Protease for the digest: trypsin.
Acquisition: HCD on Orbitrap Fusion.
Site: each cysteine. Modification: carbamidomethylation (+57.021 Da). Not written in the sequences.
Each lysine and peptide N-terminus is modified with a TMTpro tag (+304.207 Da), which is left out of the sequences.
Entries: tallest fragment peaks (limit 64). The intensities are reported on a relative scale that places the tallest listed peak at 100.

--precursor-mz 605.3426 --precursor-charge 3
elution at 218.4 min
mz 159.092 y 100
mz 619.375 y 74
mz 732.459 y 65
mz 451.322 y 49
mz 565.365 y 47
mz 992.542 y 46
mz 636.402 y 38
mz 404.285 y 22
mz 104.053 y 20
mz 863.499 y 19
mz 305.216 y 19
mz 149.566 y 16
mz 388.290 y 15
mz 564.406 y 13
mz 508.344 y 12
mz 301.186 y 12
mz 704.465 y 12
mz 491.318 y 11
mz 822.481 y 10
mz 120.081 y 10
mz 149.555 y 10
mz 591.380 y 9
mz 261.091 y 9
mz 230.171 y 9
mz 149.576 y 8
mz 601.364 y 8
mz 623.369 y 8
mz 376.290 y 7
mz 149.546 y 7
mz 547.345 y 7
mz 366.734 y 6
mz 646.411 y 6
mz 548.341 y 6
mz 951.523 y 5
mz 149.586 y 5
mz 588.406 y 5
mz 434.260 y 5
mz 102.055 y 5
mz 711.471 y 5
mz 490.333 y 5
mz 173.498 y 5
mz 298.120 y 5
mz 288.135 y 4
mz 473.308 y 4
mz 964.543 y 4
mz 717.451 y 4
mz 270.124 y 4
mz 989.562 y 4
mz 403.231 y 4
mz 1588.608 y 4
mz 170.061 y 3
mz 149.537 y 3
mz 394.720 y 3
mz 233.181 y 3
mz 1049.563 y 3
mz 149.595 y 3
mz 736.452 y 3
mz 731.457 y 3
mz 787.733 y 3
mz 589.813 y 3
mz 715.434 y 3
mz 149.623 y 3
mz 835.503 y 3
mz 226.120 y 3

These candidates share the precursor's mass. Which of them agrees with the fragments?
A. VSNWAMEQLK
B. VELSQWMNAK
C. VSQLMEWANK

Choice C (VSQLMEWANK). Counting the matched b and y ions gives 4 for A, 4 for B and 11 for C.

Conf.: confident, 99%
What each peak is:
m/z 102.055: imm E
m/z 104.053: imm M
m/z 159.092: imm W
m/z 261.091: internal-ME
m/z 305.216: cleaved tag
m/z 376.290: a1
m/z 403.231: y4-NH3 2+
m/z 404.285: b1
m/z 451.322: y1
m/z 473.308: b2-H2O
m/z 491.318: b2
m/z 548.341: y2-NH3
m/z 565.365: y2
m/z 589.813: y7-NH3 2+
m/z 591.380: a3
m/z 601.364: b3-H2O
m/z 619.375: b3
m/z 636.402: y3
m/z 704.465: a4
m/z 715.434: b4-NH3
m/z 732.459: b4
m/z 822.481: y4
m/z 835.503: a5
m/z 863.499: b5
m/z 951.523: y5
m/z 964.543: a6
m/z 992.542: b6